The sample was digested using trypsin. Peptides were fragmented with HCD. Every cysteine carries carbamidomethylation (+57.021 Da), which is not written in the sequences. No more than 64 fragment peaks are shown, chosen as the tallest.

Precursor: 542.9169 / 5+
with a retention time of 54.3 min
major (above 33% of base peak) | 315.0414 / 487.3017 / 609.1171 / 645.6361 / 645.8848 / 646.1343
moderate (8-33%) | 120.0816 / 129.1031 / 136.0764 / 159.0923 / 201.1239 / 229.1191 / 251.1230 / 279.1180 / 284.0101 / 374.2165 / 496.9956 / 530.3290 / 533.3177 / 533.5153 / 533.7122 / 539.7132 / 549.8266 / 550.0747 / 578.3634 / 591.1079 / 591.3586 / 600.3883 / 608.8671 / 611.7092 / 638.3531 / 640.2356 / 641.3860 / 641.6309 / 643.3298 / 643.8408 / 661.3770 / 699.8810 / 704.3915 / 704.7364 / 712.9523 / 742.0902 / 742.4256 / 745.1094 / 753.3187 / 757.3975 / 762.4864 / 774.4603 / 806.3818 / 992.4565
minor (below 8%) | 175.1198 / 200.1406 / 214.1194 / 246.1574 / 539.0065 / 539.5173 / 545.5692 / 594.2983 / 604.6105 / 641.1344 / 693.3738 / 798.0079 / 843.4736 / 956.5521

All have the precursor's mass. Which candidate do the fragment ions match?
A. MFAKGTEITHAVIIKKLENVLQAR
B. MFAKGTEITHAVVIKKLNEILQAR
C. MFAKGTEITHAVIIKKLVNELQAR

Which one? B, MFAKGTEITHAVVIKKLNEILQAR. Matched b and y ions: 13 for A, 19 for B and 13 for C.

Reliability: very high, 99%
Fragment ions:
m/z 120.0816: F immonium
m/z 175.1198: y1
m/z 246.1574: y2
m/z 251.1230: a2
m/z 279.1180: b2
m/z 374.2165: y3
m/z 487.3017: y4
m/z 539.5173: parent-NH3^5
m/z 539.7132: parent-NH3^5 M+1
m/z 594.2983: b11++
m/z 600.3883: y5
m/z 611.7092: y16+++
m/z 643.8408: b12++
m/z 661.3770: b18+++
m/z 693.3738: b13++
m/z 704.3915: b19+++
m/z 712.9523: y12++
m/z 742.0902: b20+++
m/z 742.4256: b20+++ M+1
m/z 745.1094: y20+++
m/z 762.4864: y13++
m/z 798.0079: y14++
m/z 843.4736: y7
m/z 956.5521: y8